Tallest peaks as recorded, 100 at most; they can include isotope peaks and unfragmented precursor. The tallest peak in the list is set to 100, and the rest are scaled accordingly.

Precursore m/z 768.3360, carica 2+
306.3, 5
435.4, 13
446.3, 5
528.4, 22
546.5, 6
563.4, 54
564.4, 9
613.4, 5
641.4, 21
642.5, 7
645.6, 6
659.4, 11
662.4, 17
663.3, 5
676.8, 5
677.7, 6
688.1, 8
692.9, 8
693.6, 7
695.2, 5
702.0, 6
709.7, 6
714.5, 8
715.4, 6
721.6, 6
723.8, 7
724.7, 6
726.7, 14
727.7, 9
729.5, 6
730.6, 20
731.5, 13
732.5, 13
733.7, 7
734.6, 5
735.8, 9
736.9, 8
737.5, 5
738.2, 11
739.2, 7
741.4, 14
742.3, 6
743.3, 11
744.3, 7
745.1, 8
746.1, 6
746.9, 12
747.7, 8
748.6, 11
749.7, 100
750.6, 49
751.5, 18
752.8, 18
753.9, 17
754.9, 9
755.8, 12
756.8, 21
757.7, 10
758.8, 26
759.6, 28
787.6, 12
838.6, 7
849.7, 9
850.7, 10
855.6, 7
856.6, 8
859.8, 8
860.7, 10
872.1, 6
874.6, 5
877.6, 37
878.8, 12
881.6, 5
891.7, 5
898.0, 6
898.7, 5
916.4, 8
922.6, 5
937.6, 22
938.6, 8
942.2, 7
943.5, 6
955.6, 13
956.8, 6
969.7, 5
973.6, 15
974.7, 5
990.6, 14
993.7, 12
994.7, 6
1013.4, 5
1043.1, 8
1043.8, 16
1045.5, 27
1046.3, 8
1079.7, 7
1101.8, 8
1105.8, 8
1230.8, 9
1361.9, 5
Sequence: EADDDLQSVQEMR (0.99)
Mods: none
Chemical formula: C60H98N18O27S
Mass error: +0.3 ppm
Backbone bonds with an ion: 9 of 12
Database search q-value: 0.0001
Observed mass: 1534.657 Da
Interpreted peaks:
306.3 y2
435.4 y3
528.4 b5-18
563.4 y4
564.4 y4 13C
641.4 b6-18
642.5 b6-18 13C
659.4 b6
662.4 y5
663.3 y5 13C
749.7 y6
750.6 y6 13C
759.6 p-18(2+)
787.6 b7
856.6 b8-18
874.6 b8
877.6 y7
878.8 y7 13C
955.6 b9-18
956.8 b9-18 13C
973.6 b9
974.7 b9 13C
990.6 y8
1101.8 b10
1105.8 y9
1230.8 b11
1361.9 b12

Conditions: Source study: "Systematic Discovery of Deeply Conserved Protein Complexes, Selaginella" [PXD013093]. This sample is of Selaginella moellendorffii origin. Recorded for this sample: run type: fraction series; material: green tissue; extract: native protein extract, size exclusion chromatography; fraction: SEC fraction 20. Digest: trypsin. The peptides were measured on Orbitrap Fusion Lumos. Fragment m/z values are accurate only to about 0.5.